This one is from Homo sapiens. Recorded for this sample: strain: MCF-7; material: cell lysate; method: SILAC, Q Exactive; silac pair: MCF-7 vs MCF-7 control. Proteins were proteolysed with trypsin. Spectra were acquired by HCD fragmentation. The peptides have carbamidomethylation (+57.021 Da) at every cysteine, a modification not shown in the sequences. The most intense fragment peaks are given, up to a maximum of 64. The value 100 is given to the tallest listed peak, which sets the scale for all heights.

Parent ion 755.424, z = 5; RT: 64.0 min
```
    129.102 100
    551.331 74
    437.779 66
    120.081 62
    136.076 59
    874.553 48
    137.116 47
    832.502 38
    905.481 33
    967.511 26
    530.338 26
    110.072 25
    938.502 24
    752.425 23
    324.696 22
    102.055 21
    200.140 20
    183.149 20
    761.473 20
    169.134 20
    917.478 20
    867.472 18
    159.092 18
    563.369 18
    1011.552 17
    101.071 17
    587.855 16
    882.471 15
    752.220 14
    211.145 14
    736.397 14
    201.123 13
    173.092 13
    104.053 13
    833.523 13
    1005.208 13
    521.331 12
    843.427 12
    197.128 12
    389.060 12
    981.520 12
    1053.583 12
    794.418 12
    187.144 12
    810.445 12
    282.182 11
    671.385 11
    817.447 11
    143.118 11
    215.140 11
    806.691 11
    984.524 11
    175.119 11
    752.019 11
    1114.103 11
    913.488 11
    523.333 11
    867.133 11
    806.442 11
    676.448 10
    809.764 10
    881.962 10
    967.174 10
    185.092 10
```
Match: RSPPIPLAKVDATAETDLAKRFDVSGYPTLKIFR
Conf.: 0.90
Close rivals: none
PTMs: none | Elemental formula: C172H278N46O49 | Calculated monoisotopic mass: 3772.0676 Da | Cleavages seen: 14 of 33
Peak assignments:
mz,ion
551.331,b5
437.779,y7(2+)
120.081,imm F
136.076,imm Y
874.553,y7
832.502,b8
905.481,y24(3+)
967.511,b27(3+) isotope
530.338,b10(2+)
938.502,b18(2+)
752.425,p-NH3(5+) 2nd isotope
324.696,b6(2+)
102.055,imm E
200.140,internal AK
183.149,internal PI-CO
761.473,b7
867.472,y23(3+) isotope
563.369,y4
587.855,b11(2+)
882.471,b17(2+) isotope
752.220,p-NH3(5+) isotope
211.145,internal PI
173.092,internal AT
521.331,b10-H2O(2+)
197.128,internal TL-H2O
187.144,internal TL-CO
282.182,y4(2+)
215.140,internal TL
175.119,y1
752.019,p-NH3(5+)
1114.103,y19(2+)
523.333,a5
867.133,y23(3+)
676.448,y5
809.764,y21(3+)
881.962,b17(2+)
967.174,b27(3+)
185.092,internal SP